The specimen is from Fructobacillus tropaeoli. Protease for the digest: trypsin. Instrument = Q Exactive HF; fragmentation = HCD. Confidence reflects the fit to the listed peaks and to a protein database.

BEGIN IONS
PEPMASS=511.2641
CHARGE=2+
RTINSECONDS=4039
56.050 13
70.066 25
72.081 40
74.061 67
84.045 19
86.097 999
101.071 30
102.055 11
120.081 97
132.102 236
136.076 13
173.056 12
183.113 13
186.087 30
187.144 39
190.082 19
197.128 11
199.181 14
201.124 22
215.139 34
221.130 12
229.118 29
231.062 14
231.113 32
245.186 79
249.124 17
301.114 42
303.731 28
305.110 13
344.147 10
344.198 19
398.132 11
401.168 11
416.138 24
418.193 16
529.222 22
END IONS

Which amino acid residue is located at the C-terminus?
L/I (leucine or isoleucine).

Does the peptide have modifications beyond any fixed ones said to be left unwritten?
No, none.

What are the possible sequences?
{"LDDGQFTLL": 0.99}

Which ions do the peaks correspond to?
- imm(L/I), 86.10
- y1+, 132.10
- imm(F), 120.08
- y2+, 245.19
- imm(T), 74.06
- int(DGQ), 301.11
- int(TL-CO), 187.14
- int(TL), 215.14
- int(FT-H2O), 231.11
- imm(Q), 101.07
- int(GQ), 186.09
- b2+, 229.12
- b5+, 529.22
- a2+, 201.12
- imm(Q-NH3), 84.05
- int(FT), 249.12
- int(DD), 231.06
- int(FT-CO), 221.13
- int(DG), 173.06
- b4+, 401.17
- int(TL-H2O), 197.13
- b3+, 344.15

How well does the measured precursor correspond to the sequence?
We calculate m/z 511.2637, so the error is +0.9 ppm.